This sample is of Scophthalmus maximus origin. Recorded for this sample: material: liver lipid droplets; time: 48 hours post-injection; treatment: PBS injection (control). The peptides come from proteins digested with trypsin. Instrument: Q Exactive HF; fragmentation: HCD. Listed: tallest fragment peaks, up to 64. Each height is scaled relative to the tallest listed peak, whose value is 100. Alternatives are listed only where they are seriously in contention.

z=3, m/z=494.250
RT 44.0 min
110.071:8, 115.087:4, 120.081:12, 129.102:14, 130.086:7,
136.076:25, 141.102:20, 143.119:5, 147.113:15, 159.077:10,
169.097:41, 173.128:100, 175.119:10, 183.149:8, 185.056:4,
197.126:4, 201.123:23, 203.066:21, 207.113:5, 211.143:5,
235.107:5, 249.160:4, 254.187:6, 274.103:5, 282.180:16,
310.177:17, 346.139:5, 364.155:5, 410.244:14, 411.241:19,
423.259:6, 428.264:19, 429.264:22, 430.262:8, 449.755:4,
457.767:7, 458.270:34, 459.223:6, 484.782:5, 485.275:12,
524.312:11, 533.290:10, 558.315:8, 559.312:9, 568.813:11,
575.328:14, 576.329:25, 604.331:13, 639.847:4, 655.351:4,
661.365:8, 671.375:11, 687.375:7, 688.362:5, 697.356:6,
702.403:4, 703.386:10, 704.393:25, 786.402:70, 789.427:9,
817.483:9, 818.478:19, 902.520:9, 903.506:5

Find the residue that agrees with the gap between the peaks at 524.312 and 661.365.
The two peaks differ by 137.053; this matches histidine (H), residue mass 137.059.

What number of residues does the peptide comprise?
It contains 13 residues.

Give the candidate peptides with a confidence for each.
SN(+0.98)AAAYLQHLTYK [confident]

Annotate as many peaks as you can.
  147.113 y1
  310.177 y2
  524.312 y4
  661.365 y5
  789.427 y6
  902.520 y7
  533.290 y8 2+
  568.813 y9 2+
  604.331 y10 2+
  639.847 y11 2+
  697.356 y12 2+
  203.066 b2
  274.103 b3
  129.102 y1-H2O
  130.086 y1-NH3
  688.362 y12-H2O 2+
  185.056 b2-H2O
  110.071 immonium H
  136.076 immonium Y

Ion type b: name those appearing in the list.
b2 and b3.

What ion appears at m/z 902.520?
The ion y7 accounts for m/z 902.520: the last 7 residues (LQHLTYK), charge 1+.